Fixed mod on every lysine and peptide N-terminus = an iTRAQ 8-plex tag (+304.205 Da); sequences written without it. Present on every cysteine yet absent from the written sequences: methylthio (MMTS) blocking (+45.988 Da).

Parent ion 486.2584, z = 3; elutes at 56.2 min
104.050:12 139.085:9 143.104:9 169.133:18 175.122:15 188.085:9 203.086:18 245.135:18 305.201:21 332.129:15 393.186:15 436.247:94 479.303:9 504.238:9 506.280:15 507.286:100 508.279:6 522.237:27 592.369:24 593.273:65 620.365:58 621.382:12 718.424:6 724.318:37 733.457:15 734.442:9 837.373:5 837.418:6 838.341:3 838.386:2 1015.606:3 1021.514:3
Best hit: MALLMAEMSR
Probability: 0.99
Chemical formula: C54[13C]7H109N16[15N]O17S3 | Theoretical neutral mass: 1455.7555 Da | Cleavages seen: 8 of 9 | From protein: Vinculin (VCL, P18206) | Location: 994-1003 | Organism: Homo sapiens
Peak identities:
* 507.286 = b2
* 436.247 = b1
* 593.273 = y5
* 620.365 = b3
* 724.318 = y6
* 522.237 = y4
* 592.369 = a3
* 203.086 = int. MA
* 175.122 = y1
* 393.186 = y3
* 733.457 = b4
* 332.129 = int. MAE
* 479.303 = a2
* 1021.514 = y9

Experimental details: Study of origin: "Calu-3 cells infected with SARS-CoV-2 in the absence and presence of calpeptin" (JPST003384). Species sampled: Homo sapiens. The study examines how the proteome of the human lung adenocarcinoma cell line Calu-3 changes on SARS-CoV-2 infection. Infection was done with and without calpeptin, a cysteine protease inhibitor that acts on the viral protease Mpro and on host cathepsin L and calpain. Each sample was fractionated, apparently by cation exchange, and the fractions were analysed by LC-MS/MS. Sample conditions: strain: Calu-3; material: cells. The proteins had been digested by trypsin. Spectrometer: TripleTOF 5600.